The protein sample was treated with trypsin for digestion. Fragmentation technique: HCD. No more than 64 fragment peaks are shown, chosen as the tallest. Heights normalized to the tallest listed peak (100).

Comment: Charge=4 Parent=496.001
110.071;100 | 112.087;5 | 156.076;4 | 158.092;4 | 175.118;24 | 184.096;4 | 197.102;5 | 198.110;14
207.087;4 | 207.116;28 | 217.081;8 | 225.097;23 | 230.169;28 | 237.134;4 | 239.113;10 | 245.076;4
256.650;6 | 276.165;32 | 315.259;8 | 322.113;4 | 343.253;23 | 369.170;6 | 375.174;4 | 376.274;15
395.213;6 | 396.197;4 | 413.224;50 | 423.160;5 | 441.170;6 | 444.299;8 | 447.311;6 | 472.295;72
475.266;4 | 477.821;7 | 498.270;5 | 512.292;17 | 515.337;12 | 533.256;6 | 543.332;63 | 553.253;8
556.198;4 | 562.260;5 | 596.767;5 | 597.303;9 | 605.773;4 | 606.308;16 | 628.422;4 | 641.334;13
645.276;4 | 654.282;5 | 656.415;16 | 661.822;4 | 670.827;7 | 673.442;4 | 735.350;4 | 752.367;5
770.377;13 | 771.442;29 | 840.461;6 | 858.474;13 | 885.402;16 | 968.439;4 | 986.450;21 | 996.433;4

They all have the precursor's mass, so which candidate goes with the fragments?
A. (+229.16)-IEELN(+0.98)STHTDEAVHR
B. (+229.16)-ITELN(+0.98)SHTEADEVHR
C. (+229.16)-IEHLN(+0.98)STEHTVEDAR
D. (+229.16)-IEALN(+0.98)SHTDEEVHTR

D fits best. Matched ions (b and y): 4 for A, 3 for B, 3 for C and 23 for D.

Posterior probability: 0.99
Fragment annotation:
H immonium: 110.071
R-NH3 immonium: 112.087
y1-NH3: 158.092
y1: 175.118
internal SH-CO: 197.102
y3-H2O++: 198.110
internal SH-H2O: 207.087
y3++: 207.116
internal TD: 217.081
internal SH: 225.097
tag ion: 230.169
internal VH: 237.134
internal HT: 239.113
internal DE: 245.076
y4++: 256.650
y2: 276.165
a1: 315.259
b1: 343.253
y9+++: 375.174
y3-H2O: 395.213
y3-NH3: 396.197
y3: 413.224
internal N(+0.98)SHT: 441.170
a2: 444.299
b2: 472.295
b7++: 498.270
y4: 512.292
a3: 515.337
b3: 543.332
y9-H2O++: 553.253
y9++: 562.260
y10-H2O++: 596.767
b9-H2O++: 597.303
y10++: 605.773
b9++: 606.308
a4: 628.422
y5: 641.334
y11-H2O++: 654.282
b4: 656.415
b10-H2O++: 661.822
b10++: 670.827
b11++: 735.350
y6-H2O: 752.367
y6: 770.377
b5: 771.442
b6-H2O: 840.461
b6: 858.474
y7: 885.402
y8-H2O: 968.439
y8: 986.450